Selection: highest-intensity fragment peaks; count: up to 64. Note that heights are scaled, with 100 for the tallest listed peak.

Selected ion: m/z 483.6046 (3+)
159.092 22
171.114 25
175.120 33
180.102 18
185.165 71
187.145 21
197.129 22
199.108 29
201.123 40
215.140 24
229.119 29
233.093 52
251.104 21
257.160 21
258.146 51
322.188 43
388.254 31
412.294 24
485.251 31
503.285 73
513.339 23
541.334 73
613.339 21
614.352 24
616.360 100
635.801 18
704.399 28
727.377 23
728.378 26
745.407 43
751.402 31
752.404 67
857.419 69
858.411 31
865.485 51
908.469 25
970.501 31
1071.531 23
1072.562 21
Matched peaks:
388.254: y3 +LQK
503.285: y4 +D
616.360: y5 +I
745.407: y6 +E
908.469: y7 +Y
412.294: b4
541.334: b5 +E
704.399: b6 +Y
257.160: y2-H2O
258.146: y2-NH3
728.378: y6-NH3
513.339: a5
Candidates, best first:
* KALVEYEIDLQK, 99%
Mods: none | Molecular formula: C66H109N15O21 | Error: -0.2 ppm | Intensity explained: 37% | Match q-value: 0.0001 | From protein: Poly [ADP-ribose] polymerase 1 (Parp1, P11103) | Protein positions: 683-694 | Species: Mus musculus | Observed mass: 1447.792 Da | Order not shown by the fragments: K1-V4, L10-K12

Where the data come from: Species of origin: Mus musculus. Digestion of the proteins employed trypsin. Spectra were recorded on Orbitrap Exploris 480 using HCD fragmentation.